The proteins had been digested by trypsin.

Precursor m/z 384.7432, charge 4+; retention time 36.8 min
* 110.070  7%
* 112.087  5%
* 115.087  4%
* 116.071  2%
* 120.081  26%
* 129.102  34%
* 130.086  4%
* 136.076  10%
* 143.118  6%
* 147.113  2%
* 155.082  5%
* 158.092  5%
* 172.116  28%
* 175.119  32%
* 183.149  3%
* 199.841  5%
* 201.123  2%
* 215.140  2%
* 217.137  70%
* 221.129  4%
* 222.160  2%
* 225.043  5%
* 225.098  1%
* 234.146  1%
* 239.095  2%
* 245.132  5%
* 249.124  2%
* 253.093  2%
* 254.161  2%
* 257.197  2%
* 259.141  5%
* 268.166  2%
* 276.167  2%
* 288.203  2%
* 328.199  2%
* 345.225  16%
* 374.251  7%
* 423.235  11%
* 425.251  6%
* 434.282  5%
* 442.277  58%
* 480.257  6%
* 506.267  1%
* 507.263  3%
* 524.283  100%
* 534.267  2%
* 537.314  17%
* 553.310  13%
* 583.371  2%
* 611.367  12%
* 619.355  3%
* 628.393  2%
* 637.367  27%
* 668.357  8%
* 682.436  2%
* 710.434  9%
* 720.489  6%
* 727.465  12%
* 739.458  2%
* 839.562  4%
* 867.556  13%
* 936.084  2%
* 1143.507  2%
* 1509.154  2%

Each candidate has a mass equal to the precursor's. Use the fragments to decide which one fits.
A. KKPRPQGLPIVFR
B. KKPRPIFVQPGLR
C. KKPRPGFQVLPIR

It is B, KKPRPIFVQPGLR. Matched ions (b and y): 3 for A, 9 for B and 4 for C.

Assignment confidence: confident, 99%
Peaks accounted for: 112.087 immonium R-NH3, 120.081 immonium F, 129.102 b2 2+, 158.092 y1-NH3, 175.119 y1, 257.197 b2, 268.166 int(PGL), 288.203 y2, 328.199 y3-NH3, 345.225 y3, 425.251 y4-NH3, 434.282 b7 2+, 442.277 y4, 553.310 y5-NH3, 611.367 int(PRPIF), 710.434 int(PRPIFV), 720.489 b6, 839.562 a7, 867.556 b7